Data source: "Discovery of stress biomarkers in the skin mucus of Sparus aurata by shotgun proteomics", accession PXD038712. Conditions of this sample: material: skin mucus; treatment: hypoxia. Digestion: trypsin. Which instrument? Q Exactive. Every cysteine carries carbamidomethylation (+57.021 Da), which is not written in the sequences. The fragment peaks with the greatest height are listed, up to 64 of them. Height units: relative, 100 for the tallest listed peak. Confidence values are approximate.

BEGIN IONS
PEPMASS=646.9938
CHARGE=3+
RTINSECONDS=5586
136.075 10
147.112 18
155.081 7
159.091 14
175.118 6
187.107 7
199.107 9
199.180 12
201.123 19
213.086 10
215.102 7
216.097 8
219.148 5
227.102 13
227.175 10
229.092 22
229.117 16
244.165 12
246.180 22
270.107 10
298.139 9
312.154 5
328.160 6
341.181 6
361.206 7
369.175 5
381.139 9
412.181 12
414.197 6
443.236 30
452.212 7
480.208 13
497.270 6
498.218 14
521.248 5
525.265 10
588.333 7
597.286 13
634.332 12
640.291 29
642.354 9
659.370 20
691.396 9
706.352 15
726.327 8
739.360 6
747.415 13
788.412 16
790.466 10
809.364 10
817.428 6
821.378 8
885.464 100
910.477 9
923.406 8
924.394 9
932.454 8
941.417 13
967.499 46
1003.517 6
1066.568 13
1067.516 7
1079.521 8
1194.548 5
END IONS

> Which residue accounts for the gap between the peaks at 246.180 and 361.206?
The match is aspartate (D): gap 115.026, residue mass 115.027.

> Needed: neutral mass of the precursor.
1937.960 Da, calculated as (m/z − 1.00728) × 3.

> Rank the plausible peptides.
VEGPDVETNLPEANIDVK
Certainty: 0.99

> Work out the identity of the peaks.
y(1) 147.112, GP internal 155.081, DV-CO internal 187.107, PE-CO internal 199.107, a(2) 201.123, PD internal 213.086, DV internal 215.102, TN internal 216.097, PE internal 227.102, b(2) 229.117, y(2) 246.180, GPD internal 270.107, PEA internal 298.139, PDV internal 312.154, y(3) 361.206, GPDV internal 369.175, PEAN internal 412.181, ANID internal 414.197, y(8)++ 443.236, b(5)-H2O 480.208, b(5) 498.218, PEANI internal 525.265, y(5) 588.333, b(6) 597.286, PEANID internal 640.291, y(6) 659.370, b(7) 726.327, y(7) 788.412, b(8)-H2O 809.364, y(8) 885.464, b(9)-H2O 923.406, b(9)-NH3 924.394, b(9) 941.417

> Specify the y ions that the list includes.
y1, y2, y3, y5, y6, y7 and y8.

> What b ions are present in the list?
b2, b5, b6, b7 and b9.

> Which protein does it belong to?
AHNAK nucleoprotein (AHNAK, A0A671VWS5), residues 773 to 790.